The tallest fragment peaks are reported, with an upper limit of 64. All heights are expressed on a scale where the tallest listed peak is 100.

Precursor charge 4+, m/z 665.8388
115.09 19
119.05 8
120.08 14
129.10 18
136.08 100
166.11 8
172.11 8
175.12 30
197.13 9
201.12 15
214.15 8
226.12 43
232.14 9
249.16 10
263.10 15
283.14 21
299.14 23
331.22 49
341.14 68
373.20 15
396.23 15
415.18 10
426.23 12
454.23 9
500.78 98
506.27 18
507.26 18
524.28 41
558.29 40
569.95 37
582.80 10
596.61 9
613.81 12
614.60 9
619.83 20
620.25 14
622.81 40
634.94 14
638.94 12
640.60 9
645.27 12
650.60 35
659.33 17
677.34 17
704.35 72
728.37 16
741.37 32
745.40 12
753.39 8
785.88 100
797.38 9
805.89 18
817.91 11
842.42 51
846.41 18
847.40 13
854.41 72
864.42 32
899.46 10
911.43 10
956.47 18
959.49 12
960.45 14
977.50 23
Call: QLGPQPQDIIYYEDGVVPTTDRR, probability 99%
PTMs: none; Elemental formula: C117H182N32O39; Intensity explained: 65%; Protein: T-cell antigen CD7 (CD7, P09564); Position in protein: 61-83; Protein's organism: Homo sapiens; Neutral mass: 2659.326 Da; Stretches of unproven order: Q1-P4, P6-Q7, G15-V17, P18-D21
Annotation:
136.08 imm. Y
166.11 y2++
175.12 y1
197.13 int(VP)
214.15 a2
226.12 int(PQ)
283.14 int(GPQ)
331.22 y2
341.14 int(PQD)
373.20 y6++
396.23 b4
415.18 int(PTTD)
454.23 int(PQDI)
500.78 y9++
506.27 b5-H2O
507.26 b5-NH3
524.28 b5
558.29 y10++
613.81 y11-H2O++
622.81 y11++
704.35 y12++
728.37 y6-NH3
745.40 y6
785.88 y13++
842.42 y14++
846.41 b8-H2O
847.40 b8-NH3
864.42 b8
956.47 y16++
959.49 b9-H2O
977.50 b9

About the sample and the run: The sample originates from Homo sapiens. MS/MS fragmentation: HCD.